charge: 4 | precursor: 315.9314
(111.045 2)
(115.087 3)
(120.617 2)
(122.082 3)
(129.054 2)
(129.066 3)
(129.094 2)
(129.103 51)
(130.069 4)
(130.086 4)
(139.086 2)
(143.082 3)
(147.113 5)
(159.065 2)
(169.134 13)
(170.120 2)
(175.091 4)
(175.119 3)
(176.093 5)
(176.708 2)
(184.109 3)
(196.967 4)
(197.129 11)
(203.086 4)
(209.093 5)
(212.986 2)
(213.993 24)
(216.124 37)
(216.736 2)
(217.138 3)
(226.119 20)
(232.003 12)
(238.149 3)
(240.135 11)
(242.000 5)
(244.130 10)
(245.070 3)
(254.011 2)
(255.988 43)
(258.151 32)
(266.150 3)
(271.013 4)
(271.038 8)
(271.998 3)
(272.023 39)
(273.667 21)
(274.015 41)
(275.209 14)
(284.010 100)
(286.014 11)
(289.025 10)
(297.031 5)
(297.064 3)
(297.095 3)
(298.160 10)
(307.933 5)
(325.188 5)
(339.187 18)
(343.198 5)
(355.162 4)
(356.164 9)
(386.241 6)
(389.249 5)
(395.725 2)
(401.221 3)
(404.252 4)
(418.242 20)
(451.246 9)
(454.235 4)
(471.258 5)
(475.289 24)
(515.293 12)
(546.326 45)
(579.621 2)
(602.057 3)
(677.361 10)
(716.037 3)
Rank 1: DKVQLMAAEKK, probability 99%
PTMs: none | Chemical formula: C54H97N15O17S | Calculated mass: 1259.6908 Da | Precursor error: +4.5 ppm | Share of listed intensity explained: 32% | Backbone bonds with an ion: 9 of 10 | Protein match: E3 ubiquitin-protein ligase BRE1A (RNF20, Q5VTR2) | Position in protein: 659-669 | Precursor neutral mass: 1259.696 Da | Stretches of unproven order: D1-K2
Interpreted peaks:
129.103 → y1-H2O
130.086 → y1-NH3
147.113 → y1
226.119 → b2-H2O
238.149 → y4++
244.130 → b2
273.667 → y5++
275.209 → y2
325.188 → b3-H2O
339.187 → y6++
343.198 → b3
386.241 → y3-H2O
395.725 → y7++
404.252 → y3
451.246 → y8-NH3++
454.235 → b4-NH3
471.258 → b4
475.289 → y4
546.326 → y5
677.361 → y6

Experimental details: This one is from Homo sapiens. Proteolysis: trypsin. The technique used to fragment the peptides was HCD.